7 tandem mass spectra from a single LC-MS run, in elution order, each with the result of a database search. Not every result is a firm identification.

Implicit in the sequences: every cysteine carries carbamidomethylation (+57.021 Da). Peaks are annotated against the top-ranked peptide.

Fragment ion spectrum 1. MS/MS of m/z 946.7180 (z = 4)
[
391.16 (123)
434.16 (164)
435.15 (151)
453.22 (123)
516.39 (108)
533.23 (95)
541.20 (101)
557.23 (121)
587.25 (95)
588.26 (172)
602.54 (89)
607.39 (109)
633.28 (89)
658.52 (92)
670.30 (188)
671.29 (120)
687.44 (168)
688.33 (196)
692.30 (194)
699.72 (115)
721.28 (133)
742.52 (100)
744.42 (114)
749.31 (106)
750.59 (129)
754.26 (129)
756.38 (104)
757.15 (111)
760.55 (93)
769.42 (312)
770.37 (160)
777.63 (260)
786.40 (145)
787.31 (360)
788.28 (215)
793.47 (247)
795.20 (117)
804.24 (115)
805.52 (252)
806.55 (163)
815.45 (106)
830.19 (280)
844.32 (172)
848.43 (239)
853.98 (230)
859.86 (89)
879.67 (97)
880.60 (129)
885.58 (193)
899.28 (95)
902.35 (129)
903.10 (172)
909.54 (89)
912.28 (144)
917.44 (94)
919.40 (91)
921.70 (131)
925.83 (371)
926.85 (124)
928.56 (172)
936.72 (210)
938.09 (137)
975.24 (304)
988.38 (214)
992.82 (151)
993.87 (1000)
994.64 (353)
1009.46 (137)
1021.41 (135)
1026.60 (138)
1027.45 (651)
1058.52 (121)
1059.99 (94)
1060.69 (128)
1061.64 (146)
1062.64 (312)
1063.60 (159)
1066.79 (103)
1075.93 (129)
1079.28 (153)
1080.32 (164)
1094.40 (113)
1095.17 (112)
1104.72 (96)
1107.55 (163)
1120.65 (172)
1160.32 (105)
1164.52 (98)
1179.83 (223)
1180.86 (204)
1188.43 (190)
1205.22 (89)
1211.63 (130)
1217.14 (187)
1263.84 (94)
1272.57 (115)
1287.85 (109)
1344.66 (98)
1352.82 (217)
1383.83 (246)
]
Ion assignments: 533.23 b_5, 687.44 b_7-H2O, 777.63 y_6, 848.43 y_7, 925.83 y_25^3, 975.24 y_26^3, 1061.64 b_11-H2O, 1062.64 b_11-NH3 or b_21^2, 1188.43 y_20^2, 1352.82 y_24^2, 1383.83 y_12
Proposed sequence: VFGNDATVGFAGSQGN(+0.98)FQLNVFKPVMAHACLESIR as its M+1 isotope
Match confidence: speculative
Competing matches: VFGNDATVGFAGSQGN(+0.98)FQLN(+0.98)VFKPVMAHACLESIR (speculative); VFGNDATVGFAGSQGNFQ(+0.98)LN(+0.98)VFKPVMAHACLESIR (speculative); VFGNDATVGFAGSQGN(+0.98)FQ(+0.98)LNVFKPVMAHACLESIR (speculative)

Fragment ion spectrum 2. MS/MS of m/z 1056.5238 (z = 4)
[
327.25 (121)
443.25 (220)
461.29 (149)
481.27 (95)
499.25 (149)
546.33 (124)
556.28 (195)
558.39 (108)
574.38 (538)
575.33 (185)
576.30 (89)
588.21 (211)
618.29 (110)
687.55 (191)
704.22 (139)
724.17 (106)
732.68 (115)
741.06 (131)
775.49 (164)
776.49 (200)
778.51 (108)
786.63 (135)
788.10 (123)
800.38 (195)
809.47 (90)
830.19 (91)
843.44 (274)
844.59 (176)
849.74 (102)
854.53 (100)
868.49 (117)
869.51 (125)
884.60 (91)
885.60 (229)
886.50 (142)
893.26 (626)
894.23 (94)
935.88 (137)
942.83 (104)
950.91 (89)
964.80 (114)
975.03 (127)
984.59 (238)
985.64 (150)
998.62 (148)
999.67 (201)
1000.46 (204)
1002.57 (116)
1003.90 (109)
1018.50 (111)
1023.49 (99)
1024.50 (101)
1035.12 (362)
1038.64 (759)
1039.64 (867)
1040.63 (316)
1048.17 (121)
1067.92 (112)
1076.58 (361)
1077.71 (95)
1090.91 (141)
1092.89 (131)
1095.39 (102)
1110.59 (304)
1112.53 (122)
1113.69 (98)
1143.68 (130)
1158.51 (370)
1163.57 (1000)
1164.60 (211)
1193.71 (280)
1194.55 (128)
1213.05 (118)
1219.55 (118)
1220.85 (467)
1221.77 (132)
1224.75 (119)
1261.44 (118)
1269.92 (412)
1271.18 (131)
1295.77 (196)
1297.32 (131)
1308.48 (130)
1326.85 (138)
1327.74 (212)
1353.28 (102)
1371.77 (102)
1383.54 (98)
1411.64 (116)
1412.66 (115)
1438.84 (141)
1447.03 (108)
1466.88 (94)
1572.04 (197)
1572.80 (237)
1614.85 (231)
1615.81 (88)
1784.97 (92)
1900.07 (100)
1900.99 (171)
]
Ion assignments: 443.25 b_4-H2O, 461.29 b_4, 556.28 b_5-H2O, 574.38 b_5, 575.33 b_5 iso1, 868.49 y_8-H2O, 869.51 y_8-NH3, 893.26 y_16^2, 1110.59 b_10-H2O, 1112.53 b_20^2, 1163.57 y_21^2, 1219.55 b_22^2, 1220.85 y_22^2, 1269.92 y_23^2, 1326.85 y_24^2
Proposed sequence: LLSFLPQNNTEDAQIVNPNN(+0.98)DVSPDESLRDVVPLDTN(+0.98)K
Match confidence: speculative
Competing matches: LLSFLPQNNTEDAQIVNPN(+0.98)NDVSPDESLRDVVPLDTN(+0.98)K (speculative)
Positional isomers that this scan does not fully resolve.

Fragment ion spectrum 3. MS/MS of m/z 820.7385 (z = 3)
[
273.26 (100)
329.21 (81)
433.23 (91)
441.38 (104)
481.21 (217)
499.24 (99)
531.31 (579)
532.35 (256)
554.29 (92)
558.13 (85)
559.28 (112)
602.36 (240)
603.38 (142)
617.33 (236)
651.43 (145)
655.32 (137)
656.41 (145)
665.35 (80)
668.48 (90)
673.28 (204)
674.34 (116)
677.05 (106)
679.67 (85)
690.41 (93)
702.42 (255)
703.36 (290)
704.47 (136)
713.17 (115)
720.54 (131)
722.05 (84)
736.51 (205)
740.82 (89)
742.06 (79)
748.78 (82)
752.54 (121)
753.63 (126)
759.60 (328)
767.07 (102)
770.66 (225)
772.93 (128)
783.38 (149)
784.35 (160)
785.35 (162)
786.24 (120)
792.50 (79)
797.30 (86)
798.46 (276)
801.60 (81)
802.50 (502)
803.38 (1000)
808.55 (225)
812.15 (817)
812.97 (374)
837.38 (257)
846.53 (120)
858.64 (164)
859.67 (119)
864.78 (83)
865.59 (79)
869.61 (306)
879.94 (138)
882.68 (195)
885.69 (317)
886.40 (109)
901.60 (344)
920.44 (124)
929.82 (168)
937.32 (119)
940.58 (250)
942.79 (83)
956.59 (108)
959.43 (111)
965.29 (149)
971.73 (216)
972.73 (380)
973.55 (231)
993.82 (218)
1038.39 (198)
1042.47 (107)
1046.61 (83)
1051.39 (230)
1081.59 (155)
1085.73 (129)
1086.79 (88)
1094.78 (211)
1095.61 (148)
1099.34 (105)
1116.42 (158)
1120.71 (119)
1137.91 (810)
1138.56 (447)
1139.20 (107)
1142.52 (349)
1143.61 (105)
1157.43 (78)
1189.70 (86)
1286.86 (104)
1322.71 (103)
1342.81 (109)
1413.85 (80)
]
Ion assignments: 531.31 y_4, 532.35 y_4 iso1, 554.29 b_11^2, 602.36 y_5, 673.28 b_7-H2O, 674.34 b_7-H2O iso1, 703.36 y_6, 704.47 y_6 iso1, 713.17 y_13^2, 802.50 y_7, 812.15 y_15^2, 885.69 y_16^2, 901.60 y_8, 972.73 y_9, 973.55 y_9 iso1, 993.82 y_18^2, 1085.73 y_10, 1086.79 y_10 iso1, 1094.78 y_20^2, 1137.91 y_21^2
Proposed sequence: GQSSN(+0.98)DTFPTAMHIAVVTAINER
Match confidence: tentative
Competing matches: GQSSNDTFPTAMHIAVVTAINER as its M+1 isotope (speculative)
The 1 Da shift has two readings: isotope or deamidation.

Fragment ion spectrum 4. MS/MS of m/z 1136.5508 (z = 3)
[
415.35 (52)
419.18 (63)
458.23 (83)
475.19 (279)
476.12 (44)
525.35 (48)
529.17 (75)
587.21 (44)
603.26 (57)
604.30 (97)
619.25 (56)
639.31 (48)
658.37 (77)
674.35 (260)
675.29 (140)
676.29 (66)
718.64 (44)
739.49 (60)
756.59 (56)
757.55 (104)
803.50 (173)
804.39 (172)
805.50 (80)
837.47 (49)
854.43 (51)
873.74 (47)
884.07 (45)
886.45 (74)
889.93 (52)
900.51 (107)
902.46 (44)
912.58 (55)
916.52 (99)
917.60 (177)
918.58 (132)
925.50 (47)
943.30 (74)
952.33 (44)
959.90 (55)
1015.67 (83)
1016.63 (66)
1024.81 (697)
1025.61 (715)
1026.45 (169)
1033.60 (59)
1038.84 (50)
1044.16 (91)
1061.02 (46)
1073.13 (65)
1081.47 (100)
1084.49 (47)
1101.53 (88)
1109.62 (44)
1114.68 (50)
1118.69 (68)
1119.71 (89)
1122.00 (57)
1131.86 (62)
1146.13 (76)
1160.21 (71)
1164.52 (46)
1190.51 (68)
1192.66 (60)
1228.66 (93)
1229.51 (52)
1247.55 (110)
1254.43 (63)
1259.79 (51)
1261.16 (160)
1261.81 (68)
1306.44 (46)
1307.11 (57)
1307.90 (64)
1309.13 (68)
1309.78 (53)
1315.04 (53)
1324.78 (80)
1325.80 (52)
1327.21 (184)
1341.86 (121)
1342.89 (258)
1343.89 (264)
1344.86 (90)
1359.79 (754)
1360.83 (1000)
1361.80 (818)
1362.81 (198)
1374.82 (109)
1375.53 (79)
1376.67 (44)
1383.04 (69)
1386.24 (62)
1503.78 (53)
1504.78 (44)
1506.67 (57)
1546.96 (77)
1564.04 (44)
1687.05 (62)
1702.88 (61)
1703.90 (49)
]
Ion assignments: 458.23 y_5-NH3, 475.19 y_5, 476.12 y_5 iso1, 587.21 y_6-NH3, 604.30 y_6, 675.29 y_7, 676.29 y_7 iso1, 756.59 b_7, 757.55 b_14^2, 804.39 y_8, 805.50 y_8 iso1, 886.45 b_8-NH3, 900.51 y_9-NH3, 917.60 y_9, 918.58 y_9 iso1, 1024.81 y_20^2, 1081.47 y_21^2, 1101.53 b_10-NH3, 1118.69 b_10, 1228.66 b_11-H2O, 1229.51 b_11-H2O iso1, 1359.79 b_12, 1506.67 y_14
Proposed sequence: TLVNTNIFQSQIPGGMLSNMESQLEAQ(+0.98)GAGDR
Match confidence: speculative
Competing matches: TLVNTNIFQSQIPGGMLSN(+0.98)MESQLEAQGAGDR (speculative); TLVNTN(+0.98)IFQSQIPGGMLSNMESQLEAQGAGDR (speculative); TLVN(+0.98)TNIFQSQIPGGMLSNMESQLEAQGAGDR (speculative)
Positional isomers that this scan does not fully resolve.

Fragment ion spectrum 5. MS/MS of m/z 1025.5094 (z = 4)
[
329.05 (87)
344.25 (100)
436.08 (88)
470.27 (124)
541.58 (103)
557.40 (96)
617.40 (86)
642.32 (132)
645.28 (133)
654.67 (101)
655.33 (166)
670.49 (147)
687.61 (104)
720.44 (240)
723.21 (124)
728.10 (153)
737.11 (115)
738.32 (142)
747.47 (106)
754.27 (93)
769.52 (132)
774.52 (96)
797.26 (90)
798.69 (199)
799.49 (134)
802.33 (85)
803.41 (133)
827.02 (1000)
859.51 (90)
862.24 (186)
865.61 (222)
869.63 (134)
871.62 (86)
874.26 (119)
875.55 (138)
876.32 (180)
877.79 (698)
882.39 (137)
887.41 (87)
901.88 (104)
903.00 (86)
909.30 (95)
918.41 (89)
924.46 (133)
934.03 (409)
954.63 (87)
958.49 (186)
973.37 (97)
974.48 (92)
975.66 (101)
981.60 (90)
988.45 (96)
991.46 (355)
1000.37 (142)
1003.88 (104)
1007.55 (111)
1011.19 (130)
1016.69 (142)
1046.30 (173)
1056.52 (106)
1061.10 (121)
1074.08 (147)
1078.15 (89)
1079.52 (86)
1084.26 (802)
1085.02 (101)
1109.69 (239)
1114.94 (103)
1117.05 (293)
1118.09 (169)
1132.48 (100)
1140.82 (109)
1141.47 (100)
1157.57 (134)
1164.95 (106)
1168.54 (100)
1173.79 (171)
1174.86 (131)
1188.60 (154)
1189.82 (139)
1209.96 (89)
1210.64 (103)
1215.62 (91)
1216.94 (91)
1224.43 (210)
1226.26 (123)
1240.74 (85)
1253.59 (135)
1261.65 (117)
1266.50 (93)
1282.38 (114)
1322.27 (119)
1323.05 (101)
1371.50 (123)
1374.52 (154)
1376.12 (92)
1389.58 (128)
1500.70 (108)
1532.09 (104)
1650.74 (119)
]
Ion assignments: 645.28 y_6, 738.32 b_8-H2O, 774.52 y_7, 827.02 y_17^2, 869.63 b_9, 875.55 y_8, 877.79 y_18^2, 934.03 y_19^2, 991.46 y_20^2, 1016.69 b_10, 1056.52 b_11-NH3, 1084.26 y_21^2, 1117.05 b_20^2, 1140.82 y_22^2, 1173.79 b_21^2, 1210.64 y_11, 1224.43 b_22^2
Proposed sequence: AKAEAGDLLFGNMDTWVLWNLTGGVN(+0.98)GGVHVTEPTNASR
Match confidence: good
Competing matches: none close
Calculated monoisotopic mass: 4097.9905 Da | Cleavages seen: 12 of 38 | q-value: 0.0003 | Residues the ladder does not order: A1-L9, G11-V17, G23-G28, V29-V31, P34-R39

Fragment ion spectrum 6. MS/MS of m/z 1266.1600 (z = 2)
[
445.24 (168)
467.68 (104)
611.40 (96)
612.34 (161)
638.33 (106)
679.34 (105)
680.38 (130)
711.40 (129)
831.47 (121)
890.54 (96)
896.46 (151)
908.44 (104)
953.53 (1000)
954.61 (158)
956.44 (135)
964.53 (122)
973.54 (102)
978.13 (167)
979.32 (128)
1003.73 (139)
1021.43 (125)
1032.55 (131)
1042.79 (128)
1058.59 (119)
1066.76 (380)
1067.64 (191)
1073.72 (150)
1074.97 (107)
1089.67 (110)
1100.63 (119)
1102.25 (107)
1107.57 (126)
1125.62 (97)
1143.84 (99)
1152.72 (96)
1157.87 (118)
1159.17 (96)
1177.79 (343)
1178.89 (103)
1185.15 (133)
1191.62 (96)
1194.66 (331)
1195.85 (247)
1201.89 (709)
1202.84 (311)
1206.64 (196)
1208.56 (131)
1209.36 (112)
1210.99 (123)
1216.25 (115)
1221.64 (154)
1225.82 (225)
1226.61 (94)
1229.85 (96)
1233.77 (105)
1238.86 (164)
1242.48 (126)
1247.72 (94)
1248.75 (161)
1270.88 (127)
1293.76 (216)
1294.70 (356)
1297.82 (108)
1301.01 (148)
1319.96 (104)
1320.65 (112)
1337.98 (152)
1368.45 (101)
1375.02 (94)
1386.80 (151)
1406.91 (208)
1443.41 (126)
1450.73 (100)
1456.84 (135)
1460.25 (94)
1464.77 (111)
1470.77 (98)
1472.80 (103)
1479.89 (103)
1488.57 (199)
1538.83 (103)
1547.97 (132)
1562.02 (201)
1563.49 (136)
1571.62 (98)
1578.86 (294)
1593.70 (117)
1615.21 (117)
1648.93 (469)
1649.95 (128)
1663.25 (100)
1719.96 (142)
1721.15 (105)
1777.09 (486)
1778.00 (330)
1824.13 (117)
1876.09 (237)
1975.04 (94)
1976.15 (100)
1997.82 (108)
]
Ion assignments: 638.33 b_7-H2O, 680.38 y_6, 896.46 y_8, 953.53 y_9, 954.61 y_9 iso1, 1066.76 y_10, 1067.64 y_10 iso1, 1107.57 b_13-H2O, 1125.62 b_13, 1194.66 y_11, 1195.85 y_11 iso1, 1201.89 y_25^2, 1221.64 b_14-NH3, 1238.86 b_14, 1293.76 y_12, 1406.91 y_13, 1578.86 b_17, 1648.93 y_16, 1649.95 y_16 iso1, 1719.96 y_17, 1721.15 y_17 iso1, 1777.09 y_18, 1778.00 y_18 iso1, 1876.09 y_19, 1975.04 y_20, 1976.15 y_20 iso1
Proposed sequence: EAAN(+0.98)GLVVGAGNALVQIGSETDFVAK
Match confidence: good
Competing matches: none close
Calculated monoisotopic mass: 2530.2915 Da | Cleavages seen: 13 of 25 | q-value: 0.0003 | Residues the ladder does not order: A2-L6, G11-A13, S19-E20, T21-K26

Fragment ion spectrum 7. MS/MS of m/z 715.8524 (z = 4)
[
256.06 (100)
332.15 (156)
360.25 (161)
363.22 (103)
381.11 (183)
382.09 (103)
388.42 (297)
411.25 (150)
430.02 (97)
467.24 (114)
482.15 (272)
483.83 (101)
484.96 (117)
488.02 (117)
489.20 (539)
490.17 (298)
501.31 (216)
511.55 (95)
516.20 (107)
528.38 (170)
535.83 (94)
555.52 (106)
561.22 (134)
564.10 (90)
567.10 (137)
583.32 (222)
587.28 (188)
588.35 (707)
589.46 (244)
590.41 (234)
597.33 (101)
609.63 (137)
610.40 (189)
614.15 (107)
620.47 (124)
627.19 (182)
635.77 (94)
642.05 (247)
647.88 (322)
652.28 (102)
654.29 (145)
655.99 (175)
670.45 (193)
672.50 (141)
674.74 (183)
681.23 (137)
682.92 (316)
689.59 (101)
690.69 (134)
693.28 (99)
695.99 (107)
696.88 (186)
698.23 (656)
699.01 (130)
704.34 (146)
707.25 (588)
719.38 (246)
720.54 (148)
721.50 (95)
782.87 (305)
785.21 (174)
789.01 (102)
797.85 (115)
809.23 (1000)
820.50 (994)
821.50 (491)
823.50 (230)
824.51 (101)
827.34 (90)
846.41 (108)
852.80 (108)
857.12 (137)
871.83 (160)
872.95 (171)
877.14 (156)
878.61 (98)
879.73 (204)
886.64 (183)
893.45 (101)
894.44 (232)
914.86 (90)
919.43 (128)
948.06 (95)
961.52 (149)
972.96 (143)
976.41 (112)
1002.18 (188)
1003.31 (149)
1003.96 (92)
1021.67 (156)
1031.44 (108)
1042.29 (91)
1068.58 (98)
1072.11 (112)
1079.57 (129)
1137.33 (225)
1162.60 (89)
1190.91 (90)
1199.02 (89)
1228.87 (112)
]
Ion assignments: 388.42 y_3, 489.20 y_4, 588.35 y_5, 589.46 y_5 iso1, 693.28 b_6, 719.38 y_6, 720.54 y_6 iso1, 820.50 y_7, 821.50 y_7 iso1, 919.43 y_8, 976.41 y_9, 1137.33 b_20^2
Proposed sequence: EN(+0.98)HPDVQINLHCHSTTGVTMVTLQK
Match confidence: speculative
Competing matches: ENHPDVQINLHCHSTTGVTMVTLQK as its M+1 isotope (speculative); ENHPDVQ(+0.98)INLHCHSTTGVTMVTLQK (speculative); ENHPDVQINLHCHSTTGVTMVTLQ(+0.98)K (speculative)

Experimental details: This sample is of Cutibacterium granulosum DSM 20700 origin. The digestion used trypsin. Fragmentation by CID; spectra measured on Orbitrap Fusion Lumos. Fragment tolerance: 0.5 m/z.